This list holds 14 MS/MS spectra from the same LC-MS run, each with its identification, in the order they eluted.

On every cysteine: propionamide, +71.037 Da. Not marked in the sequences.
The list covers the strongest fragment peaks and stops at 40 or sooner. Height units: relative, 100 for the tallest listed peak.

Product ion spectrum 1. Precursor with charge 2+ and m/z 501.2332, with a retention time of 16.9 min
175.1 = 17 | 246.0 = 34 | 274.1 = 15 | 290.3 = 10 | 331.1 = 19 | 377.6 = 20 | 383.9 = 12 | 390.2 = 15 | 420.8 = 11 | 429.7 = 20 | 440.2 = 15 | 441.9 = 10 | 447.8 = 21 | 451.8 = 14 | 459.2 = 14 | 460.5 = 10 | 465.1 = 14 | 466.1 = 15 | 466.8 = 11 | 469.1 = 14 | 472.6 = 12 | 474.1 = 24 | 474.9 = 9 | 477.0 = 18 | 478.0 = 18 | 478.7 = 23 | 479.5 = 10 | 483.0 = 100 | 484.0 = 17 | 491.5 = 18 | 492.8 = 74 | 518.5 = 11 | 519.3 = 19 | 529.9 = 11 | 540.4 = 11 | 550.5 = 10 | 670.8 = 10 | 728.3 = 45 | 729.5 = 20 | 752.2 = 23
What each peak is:
y1 +R	175.1
y2 +D	290.3
y4 +IH	540.4
y6 +GM	728.3
b2 +CV	274.1
b3 +G	331.1
a2	246.0
y6 13C	729.5
Shortlist:
* CVGMIHDR: 0.98
Mods: only the fixed ones; Protein's organism: Desulfovibrio falkowii; Measured neutral mass: 1000.452 Da; Stretches of unproven order: C1-V2, I5-H6

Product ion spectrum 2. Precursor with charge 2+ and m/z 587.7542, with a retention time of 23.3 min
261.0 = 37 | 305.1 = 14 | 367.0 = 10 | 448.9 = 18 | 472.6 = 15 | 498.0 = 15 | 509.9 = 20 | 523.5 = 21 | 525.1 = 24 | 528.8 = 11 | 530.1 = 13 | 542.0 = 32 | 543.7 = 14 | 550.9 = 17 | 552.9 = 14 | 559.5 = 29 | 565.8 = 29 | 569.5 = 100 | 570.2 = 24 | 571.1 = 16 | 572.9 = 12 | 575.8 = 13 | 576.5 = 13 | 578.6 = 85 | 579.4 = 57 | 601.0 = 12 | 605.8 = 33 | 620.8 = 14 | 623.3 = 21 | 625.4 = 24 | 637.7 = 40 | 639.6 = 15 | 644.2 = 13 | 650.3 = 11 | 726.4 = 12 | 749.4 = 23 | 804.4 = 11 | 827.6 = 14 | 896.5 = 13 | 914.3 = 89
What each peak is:
y6	726.4
y7 +T	827.6
y8 +S	914.3
b2 +ME	261.0
y2-NH3	305.1
b4 or y8-H2O^2+	448.9
parent-H2O^2+	578.6
Shortlist:
* MESTSTSEFR: 0.99
Mods: none; Protein's organism: Desulfovibrio falkowii; Measured neutral mass: 1173.494 Da; Stretches of unproven order: M1-E2, S5-R10

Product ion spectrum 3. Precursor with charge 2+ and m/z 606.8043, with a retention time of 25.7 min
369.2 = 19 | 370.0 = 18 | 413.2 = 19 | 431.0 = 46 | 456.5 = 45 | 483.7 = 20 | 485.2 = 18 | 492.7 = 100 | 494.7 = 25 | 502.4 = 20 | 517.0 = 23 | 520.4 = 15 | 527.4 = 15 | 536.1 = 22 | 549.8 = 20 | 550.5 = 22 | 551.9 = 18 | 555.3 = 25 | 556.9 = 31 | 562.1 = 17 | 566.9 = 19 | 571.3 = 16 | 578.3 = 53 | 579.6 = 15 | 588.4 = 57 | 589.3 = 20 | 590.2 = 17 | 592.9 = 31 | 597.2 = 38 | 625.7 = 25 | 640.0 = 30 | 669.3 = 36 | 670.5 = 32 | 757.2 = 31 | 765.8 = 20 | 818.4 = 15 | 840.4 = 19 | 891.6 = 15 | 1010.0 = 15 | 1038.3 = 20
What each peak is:
y3 +GHR	369.2
y5 +VS	555.3
y6 +N	669.3
y9^2+ +DSI	492.7
b4	431.0
b7 +INV	757.2
b10 +SGH	1038.3
b4-H2O	413.2
Shortlist:
* IDDSINVSGHR: 0.99
Mods: none; Protein's organism: Desulfovibrio falkowii; Measured neutral mass: 1211.594 Da; Stretches of unproven order: I1-D2, D3-S4, G9-H10

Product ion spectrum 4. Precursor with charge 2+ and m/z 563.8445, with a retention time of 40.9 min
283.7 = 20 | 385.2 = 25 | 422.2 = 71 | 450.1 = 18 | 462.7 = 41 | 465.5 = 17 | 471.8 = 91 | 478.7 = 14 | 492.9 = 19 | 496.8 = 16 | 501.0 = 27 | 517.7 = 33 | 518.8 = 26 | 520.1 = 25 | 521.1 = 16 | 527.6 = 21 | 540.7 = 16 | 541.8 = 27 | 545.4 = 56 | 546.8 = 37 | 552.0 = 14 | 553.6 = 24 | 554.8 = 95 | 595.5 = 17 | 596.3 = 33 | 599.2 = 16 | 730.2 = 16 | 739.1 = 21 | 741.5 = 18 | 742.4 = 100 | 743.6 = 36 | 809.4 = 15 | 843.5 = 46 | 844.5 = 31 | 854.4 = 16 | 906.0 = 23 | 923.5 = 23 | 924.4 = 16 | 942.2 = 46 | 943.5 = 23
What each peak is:
y7	742.4
y8 +T	843.5
y8^2+	422.2
y9 +V	942.2
y9^2+	471.8
b4	385.2
b9	923.5
parent-H2O^2+	554.8
y7 13C	743.6
y8 13C	844.5
b9 13C	924.4
Shortlist:
* ALVTPKEALGK: 0.99
Mods: none; Protein's organism: Desulfovibrio falkowii; Measured neutral mass: 1125.674 Da; Stretches of unproven order: A1-L2, P5-L9, G10-K11

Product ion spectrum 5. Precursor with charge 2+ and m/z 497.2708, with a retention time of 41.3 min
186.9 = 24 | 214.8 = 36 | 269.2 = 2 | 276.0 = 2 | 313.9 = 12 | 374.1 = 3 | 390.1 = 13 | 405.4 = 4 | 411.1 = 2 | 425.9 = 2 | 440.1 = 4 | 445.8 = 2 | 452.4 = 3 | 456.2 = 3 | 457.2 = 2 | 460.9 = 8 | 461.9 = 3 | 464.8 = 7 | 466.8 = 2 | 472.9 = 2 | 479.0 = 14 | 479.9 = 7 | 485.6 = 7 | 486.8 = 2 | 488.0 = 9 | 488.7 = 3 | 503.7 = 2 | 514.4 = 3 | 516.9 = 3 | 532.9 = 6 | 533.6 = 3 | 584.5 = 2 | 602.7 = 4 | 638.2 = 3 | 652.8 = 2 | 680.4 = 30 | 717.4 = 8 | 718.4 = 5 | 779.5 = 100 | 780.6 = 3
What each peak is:
y2 +TR	276.0
y3 +E	405.4
y5 +FQ	680.4
y6 +V	779.5
y6^2+	390.1
b2 +TI	214.8
a2	186.9
parent-H2O^2+	488.0
y6 13C	780.6
Shortlist:
* TIVFQETR: 0.99
Mods: none; Protein's organism: Desulfovibrio falkowii; Measured neutral mass: 992.527 Da; Stretches of unproven order: T1-I2, F4-Q5, T7-R8

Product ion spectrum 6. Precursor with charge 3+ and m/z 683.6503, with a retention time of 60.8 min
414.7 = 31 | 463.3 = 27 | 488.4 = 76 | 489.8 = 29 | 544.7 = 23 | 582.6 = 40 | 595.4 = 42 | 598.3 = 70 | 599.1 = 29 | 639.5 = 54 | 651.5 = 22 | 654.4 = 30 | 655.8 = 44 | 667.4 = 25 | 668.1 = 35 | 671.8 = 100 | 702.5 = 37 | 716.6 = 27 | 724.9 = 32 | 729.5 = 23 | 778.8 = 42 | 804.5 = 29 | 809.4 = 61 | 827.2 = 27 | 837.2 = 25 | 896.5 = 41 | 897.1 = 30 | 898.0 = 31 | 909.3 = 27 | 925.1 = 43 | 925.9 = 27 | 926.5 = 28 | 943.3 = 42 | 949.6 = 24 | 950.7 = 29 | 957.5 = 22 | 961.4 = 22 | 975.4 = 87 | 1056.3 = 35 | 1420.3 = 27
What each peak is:
y7	804.5
y10 +GGG	975.4
y10^2+	488.4
y11^2+ +L	544.7
y12^2+ +T	595.4
y16^2+	809.4
y17^2+ +C	896.5
y17^3+	598.3
b8	961.4
b15^2+	778.8
Shortlist:
* EKCDSLITLGGGSSHDCGK: 0.90
Mods: only the fixed ones; Protein's organism: Desulfovibrio falkowii; Measured neutral mass: 2047.929 Da; Stretches of unproven order: E1-K2, D4-I7, S13-H15, D16-K19

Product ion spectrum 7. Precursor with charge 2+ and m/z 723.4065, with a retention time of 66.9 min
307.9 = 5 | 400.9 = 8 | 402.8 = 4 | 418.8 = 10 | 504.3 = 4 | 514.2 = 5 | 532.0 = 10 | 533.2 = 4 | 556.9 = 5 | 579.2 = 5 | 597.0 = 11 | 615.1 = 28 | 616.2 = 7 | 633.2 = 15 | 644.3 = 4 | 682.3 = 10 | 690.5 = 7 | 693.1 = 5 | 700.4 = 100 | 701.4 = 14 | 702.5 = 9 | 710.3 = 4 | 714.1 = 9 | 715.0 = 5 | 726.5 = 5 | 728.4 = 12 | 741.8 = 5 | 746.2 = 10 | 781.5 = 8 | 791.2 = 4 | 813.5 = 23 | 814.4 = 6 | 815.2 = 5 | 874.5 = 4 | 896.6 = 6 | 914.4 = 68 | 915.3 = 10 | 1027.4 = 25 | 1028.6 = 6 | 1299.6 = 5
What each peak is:
y7	700.4
y8 +I	813.5
y9 +T	914.4
y10 +I	1027.4
y12^2+ +ME	644.3
b4	418.8
b5 +I	532.0
b6 +T	633.2
b7 +I	746.2
b13	1299.6
y7-H2O	682.3
b4-H2O	400.9
b6-H2O	615.1
parent-H2O^2+	714.1
b5 13C	533.2
b6-H2O 13C	616.2
y7 13C	701.4
y8 13C	814.4
y9 13C	915.3
y10 13C	1028.6
Shortlist:
* TGMEITIPASKVAK: 0.99
Mods: none; Protein's organism: Desulfovibrio falkowii; Measured neutral mass: 1444.798 Da; Stretches of unproven order: T1-G2, M3-E4, P8-A13

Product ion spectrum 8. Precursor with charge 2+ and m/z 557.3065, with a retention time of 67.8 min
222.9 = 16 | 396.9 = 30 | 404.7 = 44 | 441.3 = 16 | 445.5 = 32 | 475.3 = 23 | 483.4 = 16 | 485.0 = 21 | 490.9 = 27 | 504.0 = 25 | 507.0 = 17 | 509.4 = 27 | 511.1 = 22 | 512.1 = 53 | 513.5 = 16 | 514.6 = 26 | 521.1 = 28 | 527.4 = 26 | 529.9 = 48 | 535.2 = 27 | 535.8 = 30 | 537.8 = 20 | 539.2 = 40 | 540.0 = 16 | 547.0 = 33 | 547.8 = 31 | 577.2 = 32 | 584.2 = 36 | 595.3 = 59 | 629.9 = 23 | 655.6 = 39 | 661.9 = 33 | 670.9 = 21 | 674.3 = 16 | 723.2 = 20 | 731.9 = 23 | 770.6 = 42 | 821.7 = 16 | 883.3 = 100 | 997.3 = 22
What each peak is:
y5	584.2
y6 +A	655.6
y8 +LD	883.3
b5	529.9
b5-H2O	512.1
Shortlist:
* MVLDAPQIAR: 0.90
Mods: none; Protein's organism: Desulfovibrio falkowii; Measured neutral mass: 1112.598 Da; Stretches of unproven order: M1-V2, L3-D4, P6-R10

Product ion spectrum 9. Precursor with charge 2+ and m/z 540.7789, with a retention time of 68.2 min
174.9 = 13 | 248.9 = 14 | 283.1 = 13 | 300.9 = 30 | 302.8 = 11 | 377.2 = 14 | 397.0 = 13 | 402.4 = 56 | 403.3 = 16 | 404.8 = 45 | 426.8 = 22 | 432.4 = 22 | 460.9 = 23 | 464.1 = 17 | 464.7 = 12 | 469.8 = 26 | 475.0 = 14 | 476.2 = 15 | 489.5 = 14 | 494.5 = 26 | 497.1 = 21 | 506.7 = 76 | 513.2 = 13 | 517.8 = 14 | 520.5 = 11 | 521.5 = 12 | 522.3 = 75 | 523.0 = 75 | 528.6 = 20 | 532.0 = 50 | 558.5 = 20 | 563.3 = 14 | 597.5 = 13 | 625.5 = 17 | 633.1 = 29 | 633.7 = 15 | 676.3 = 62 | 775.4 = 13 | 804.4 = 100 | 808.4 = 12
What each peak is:
y1 +R	174.9
y5	563.3
y6 +L	676.3
y7 +Q	804.4
y7^2+	402.4
b3 +LYQ	404.8
b5 +LD	633.1
b7 +AA	775.4
a2	248.9
y3 or a3	377.2
parent-H2O^2+	532.0
Shortlist:
* LYQLDAAMR: 0.99
Mods: none; Protein's organism: Desulfovibrio falkowii; Measured neutral mass: 1079.543 Da; Stretches of unproven order: L1-Y2

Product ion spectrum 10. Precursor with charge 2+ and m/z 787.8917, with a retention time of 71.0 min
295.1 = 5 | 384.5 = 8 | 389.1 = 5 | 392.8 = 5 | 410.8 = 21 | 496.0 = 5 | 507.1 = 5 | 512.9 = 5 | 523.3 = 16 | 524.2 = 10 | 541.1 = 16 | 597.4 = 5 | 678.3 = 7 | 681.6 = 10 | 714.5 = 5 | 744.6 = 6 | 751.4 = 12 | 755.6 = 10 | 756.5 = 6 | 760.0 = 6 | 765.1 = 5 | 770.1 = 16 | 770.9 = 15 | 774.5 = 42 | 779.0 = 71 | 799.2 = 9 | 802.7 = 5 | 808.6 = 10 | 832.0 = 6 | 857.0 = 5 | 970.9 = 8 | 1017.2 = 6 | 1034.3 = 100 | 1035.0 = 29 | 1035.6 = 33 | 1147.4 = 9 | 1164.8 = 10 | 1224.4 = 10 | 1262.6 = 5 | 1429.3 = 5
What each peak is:
y7	774.5
y9 +PY	1034.3
y10 +L	1147.4
y11 +D	1262.6
b5	541.1
y9-NH3	1017.2
b3-H2O	295.1
b4-NH3	410.8
b5-H2O	523.3
parent-H2O^2+	779.0
Shortlist:
* QLADLPYPDANETK: 0.90
Mods: none; Protein's organism: Desulfovibrio falkowii; Measured neutral mass: 1573.769 Da; Stretches of unproven order: Q1-A3, P6-Y7, P8-K14

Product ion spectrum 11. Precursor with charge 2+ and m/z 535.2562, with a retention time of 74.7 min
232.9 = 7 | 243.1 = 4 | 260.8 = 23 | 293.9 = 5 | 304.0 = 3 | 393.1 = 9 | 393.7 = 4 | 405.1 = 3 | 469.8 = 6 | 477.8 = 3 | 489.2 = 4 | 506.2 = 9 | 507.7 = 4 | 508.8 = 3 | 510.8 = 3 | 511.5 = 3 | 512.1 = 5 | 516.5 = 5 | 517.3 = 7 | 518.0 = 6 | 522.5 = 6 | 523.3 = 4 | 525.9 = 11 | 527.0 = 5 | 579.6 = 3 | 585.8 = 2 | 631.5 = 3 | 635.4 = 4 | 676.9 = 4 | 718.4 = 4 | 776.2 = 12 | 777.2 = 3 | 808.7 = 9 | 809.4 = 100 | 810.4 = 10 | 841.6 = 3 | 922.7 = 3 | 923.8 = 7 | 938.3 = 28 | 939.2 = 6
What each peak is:
y2 +FK	293.9
y3 +V	393.1
y4 +L	506.2
y5 +E	635.4
y6 +C	809.4
y6^2+	405.1
y7 +E	938.3
y7^2+	469.8
b2 +ME	260.8
b6	776.2
y4-NH3	489.2
b2-H2O	243.1
a2	232.9
parent-H2O^2+	525.9
b6 13C	777.2
y6 13C	810.4
y7 13C	939.2
Shortlist:
* MECELVFK: 0.99
Mods: only the fixed ones; Protein's organism: Desulfovibrio falkowii; Measured neutral mass: 1068.498 Da; Stretches of unproven order: F7-K8

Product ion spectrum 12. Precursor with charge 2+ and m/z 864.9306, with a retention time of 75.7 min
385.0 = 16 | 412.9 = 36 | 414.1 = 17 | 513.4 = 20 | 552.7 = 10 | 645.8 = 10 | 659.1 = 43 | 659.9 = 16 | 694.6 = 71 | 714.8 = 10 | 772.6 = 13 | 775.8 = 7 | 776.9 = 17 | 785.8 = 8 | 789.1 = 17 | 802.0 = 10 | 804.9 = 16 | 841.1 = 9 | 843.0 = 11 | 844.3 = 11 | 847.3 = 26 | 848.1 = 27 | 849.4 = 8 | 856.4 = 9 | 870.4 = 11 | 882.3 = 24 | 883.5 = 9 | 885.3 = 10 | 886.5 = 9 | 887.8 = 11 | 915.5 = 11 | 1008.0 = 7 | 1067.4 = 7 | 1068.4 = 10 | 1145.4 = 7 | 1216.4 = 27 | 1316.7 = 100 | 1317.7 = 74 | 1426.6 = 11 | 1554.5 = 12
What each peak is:
y4	513.4
y12	1316.7
y12^2+	659.1
y13^2+ +A	694.6
b6	412.9
b14	1216.4
b16 +PL	1426.6
b17 +Q	1554.5
y10-NH3	1145.4
b11-H2O	882.3
b13-H2O	1067.4
b13-NH3	1068.4
a6	385.0
y15^2+ or y6	772.6
y12 13C	1317.7
Shortlist:
* AGGGVAPGFEGGQMPLQR: 0.90
Mods: none; Protein's organism: Desulfovibrio falkowii; Measured neutral mass: 1727.847 Da; Stretches of unproven order: A1-V5, P7-M14, P15-L16

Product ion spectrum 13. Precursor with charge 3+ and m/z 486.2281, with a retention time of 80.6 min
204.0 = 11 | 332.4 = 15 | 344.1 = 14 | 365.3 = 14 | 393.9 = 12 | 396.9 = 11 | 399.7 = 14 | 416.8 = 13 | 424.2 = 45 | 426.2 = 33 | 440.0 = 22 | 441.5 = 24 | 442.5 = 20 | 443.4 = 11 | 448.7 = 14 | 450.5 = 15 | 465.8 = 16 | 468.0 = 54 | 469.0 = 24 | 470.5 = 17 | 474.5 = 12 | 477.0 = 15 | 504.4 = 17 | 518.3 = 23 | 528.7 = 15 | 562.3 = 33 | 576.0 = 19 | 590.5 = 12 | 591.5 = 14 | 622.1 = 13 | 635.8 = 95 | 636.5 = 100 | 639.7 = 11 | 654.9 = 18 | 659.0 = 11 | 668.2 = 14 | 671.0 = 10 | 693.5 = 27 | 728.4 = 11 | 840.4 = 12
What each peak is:
y4	562.3
y6^2+ +DD	396.9
y10^2+	635.8
y10^3+	424.2
y11^2+ +D	693.5
Shortlist:
* ADFM[+15.9949]ALDDTKWK: 0.85
Mods: oxidation on M4; Protein's organism: Desulfovibrio falkowii; Measured neutral mass: 1455.662 Da; Stretches of unproven order: F3-L6, T9-K12

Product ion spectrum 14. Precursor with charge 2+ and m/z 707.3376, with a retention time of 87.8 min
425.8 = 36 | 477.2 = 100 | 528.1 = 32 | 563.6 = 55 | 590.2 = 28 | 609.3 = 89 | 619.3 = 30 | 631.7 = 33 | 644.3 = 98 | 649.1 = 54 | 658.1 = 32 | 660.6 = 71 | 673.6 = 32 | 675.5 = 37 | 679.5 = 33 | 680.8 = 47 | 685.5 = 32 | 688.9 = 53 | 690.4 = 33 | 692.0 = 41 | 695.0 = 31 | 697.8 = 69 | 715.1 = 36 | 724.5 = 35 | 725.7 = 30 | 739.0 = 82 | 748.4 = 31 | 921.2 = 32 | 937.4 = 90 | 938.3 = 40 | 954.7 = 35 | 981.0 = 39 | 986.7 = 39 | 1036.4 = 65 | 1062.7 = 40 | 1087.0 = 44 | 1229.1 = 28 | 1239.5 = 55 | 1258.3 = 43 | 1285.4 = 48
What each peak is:
y4	477.2
y10	1285.4
b7	937.4
b8 +V	1036.4
b4-H2O	528.1
b7 13C	938.3
Shortlist:
* KGWCLYDVGCK: 0.90
Mods: only the fixed ones; Protein's organism: Desulfovibrio falkowii; Measured neutral mass: 1412.661 Da; Stretches of unproven order: G2-D7, G9-K11

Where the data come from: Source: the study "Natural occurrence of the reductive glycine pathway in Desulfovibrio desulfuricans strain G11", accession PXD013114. The sample originates from Desulfovibrio falkowii. The sample: strain: G11 (DSM 7057); material: cells; medium: heterotrophic (acetate/H2/CO2/sulphate); time: late exponential phase. The proteins underwent trypsin digestion. Tandem mass spectra were obtained on LTQ Orbitrap by means of CID fragmentation. Fragments were measured at unit resolution, so match them within 0.5 m/z.